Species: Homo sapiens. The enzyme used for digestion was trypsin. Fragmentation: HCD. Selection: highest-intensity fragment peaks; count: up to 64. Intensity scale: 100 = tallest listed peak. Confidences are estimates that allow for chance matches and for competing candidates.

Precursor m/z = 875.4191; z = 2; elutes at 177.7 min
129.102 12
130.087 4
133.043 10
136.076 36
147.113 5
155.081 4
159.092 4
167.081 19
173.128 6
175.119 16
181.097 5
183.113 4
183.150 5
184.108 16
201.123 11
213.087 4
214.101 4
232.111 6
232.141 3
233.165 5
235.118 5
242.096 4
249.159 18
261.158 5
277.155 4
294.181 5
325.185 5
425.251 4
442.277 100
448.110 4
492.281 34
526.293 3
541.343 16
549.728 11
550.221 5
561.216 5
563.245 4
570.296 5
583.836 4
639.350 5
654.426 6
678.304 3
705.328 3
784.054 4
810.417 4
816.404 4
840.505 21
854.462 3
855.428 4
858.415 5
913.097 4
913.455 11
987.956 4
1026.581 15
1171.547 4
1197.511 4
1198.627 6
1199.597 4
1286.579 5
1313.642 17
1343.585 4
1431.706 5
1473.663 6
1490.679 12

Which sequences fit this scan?
LYC(cam)N(deam)GDGEWLVPIGR
Confidence: 99%
Other contenders: none close

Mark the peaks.
133.043 (imm. C(cam)) | 136.076 (imm. Y) | 159.092 (imm. W) | 175.119 (y1) | 232.141 (y2) | 249.159 (a2) | 277.155 (b2) | 425.251 (y4-NH3) | 442.277 (y4) | 448.110 (internal C(cam)N(deam)GD) | 541.343 (y5) | 654.426 (y6) | 840.505 (y7) | 1026.581 (y9) | 1198.627 (y11) | 1313.642 (y12) | 1473.663 (y13)

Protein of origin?
Ephrin type-B receptor 2 (EPHB2, P29323), residues 239 to 253.

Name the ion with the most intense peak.
m/z 442.277 is y4: the last 4 residues (PIGR), charge 1+.

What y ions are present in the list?
y1, y2, y4, y5, y6, y7, y9, y11, y12 and y13.